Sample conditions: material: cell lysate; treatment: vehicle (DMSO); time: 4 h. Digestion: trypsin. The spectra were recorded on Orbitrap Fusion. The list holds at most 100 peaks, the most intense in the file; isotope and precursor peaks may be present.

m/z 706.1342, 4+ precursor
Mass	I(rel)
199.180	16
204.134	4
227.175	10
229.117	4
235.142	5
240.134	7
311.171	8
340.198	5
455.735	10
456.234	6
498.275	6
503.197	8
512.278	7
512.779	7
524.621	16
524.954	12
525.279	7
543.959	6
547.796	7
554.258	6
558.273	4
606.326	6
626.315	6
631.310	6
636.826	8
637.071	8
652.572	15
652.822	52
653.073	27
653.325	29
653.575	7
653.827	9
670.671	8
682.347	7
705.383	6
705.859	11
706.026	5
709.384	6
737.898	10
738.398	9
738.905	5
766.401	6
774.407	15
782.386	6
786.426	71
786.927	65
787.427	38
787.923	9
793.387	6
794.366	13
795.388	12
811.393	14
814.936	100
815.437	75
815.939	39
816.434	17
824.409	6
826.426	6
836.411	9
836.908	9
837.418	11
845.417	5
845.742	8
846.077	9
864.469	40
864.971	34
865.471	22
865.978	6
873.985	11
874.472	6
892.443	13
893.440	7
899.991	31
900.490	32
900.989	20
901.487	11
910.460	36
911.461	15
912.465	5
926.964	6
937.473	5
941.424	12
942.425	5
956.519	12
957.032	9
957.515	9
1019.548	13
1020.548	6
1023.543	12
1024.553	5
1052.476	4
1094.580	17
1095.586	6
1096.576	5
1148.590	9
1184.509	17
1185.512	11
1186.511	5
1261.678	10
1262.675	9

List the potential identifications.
{"EKPQQAEVIAVGPGGVIEGKEVTMQVK": 0.99}

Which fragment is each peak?
229.12 int(EV), 240.13 b2-H2O, 311.17 int(VGPG), 455.74 b8^2, 456.23 b8^2 isotope, 512.28 b9^2, 512.78 b9^2 isotope, 524.62 y15^3, 524.95 y15^3 isotope, 547.80 b10^2, 554.26 int(PQQAE), 606.33 y5, 653.33 int(PQQAEV), 682.35 b6, 709.38 y13^2, 737.90 y14^2, 738.40 y14^2 isotope, 738.91 y14^2 2nd isotope, 786.43 y15^2, 786.93 y15^2 isotope, 787.43 y15^2 2nd isotope, 787.92 y15^2 3rd isotope, 793.39 b7-H2O, 794.37 b7-NH3, 811.39 b7, 814.94 y16^2, 815.44 y16^2 isotope, 815.94 y16^2 2nd isotope, 816.43 y16^2 3rd isotope, 864.47 y17^2, 864.97 y17^2 isotope, 865.47 y17^2 2nd isotope, 865.98 y17^2 3rd isotope, 892.44 b8-H2O, 893.44 b8-H2O isotope, 899.99 y18^2, 900.49 y18^2 isotope, 900.99 y18^2 2nd isotope, 901.49 y18^2 3rd isotope, 910.46 b8, 911.46 b8 isotope, 912.47 b8 2nd isotope, 956.52 y19^2, 1019.55 y9, 1020.55 y9 isotope, 1023.54 b9, 1024.55 b9 isotope, 1094.58 b10, 1095.59 b10 isotope, 1148.59 y10, 1261.68 y11, 1262.68 y11 isotope

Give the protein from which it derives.
Co-chaperonin GroES (groS, C0CXM9, [Clostridium] asparagiforme), residues 33 to 59.

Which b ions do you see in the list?
b6, b7, b8, b9 and b10.

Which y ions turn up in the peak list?
y5, y9, y10, y11, y13, y14, y15, y16, y17, y18 and y19.

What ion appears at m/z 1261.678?
Assignment for m/z 1261.678: y11, i.e. the last 11 residues (IEGKEVTMQVK), charge 1+.